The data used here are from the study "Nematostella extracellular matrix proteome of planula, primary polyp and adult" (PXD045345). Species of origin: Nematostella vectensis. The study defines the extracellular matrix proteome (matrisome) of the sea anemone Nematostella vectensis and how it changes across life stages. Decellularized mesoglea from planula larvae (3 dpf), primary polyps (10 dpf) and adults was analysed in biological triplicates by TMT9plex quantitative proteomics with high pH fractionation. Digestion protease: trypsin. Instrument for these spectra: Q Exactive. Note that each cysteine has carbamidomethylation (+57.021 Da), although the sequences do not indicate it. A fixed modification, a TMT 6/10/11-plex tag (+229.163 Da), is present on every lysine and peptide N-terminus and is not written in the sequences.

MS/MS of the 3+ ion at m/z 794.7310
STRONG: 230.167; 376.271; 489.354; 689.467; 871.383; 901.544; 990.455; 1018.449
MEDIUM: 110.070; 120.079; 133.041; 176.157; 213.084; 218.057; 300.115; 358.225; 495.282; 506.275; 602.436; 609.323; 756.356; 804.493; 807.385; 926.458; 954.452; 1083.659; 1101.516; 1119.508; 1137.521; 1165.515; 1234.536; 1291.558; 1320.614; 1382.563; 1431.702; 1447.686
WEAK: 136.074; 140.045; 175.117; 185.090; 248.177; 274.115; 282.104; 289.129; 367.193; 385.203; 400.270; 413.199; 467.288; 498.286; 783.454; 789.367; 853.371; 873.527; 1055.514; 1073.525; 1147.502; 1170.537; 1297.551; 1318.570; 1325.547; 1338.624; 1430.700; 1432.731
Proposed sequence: QHNM(+15.99)DFFCGVPDSLLK, 0.99
Modifications: oxidation on M4; Elemental formula: C100[13C]8H166N24[15N]2O30S2; Calculated mass: 2381.1914 Da; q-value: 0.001; Source protein: 2-hydroxyacyl-CoA lyase 2 (NEMVEDRAFT_v1g168076, A7S9N4); Protein positions: 85-100; Residues the ladder does not order: none
Fragment ions: imm. H (110.070), imm. F (120.079), imm. C(cam) (133.041), internal PD-CO (185.090), internal PD (213.084), internal CG (218.057), intact tag (230.167), internal PDS-H2O (282.104), internal PDS (300.115), b(1) (358.225), y(1) (376.271), internal PDSL (413.199), a(2) (467.288), y(2) (489.354), b(2) (495.282), y(3) (602.436), b(3) (609.323), y(4) (689.467), b(4) (756.356), y(5) (804.493), b(5)-CH4SO (807.385), b(5)-H2O (853.371), b(5) (871.383), y(6) (901.544), b(6)-CH4SO (954.452), a(6) (990.455), b(6) (1018.449), b(7)-CH4SO (1101.516), a(7) (1137.521), b(7)-H2O (1147.502), b(7) (1165.515), a(8) (1297.551), b(9)-CH4SO (1318.570), b(8) (1325.547), b(9) (1382.563)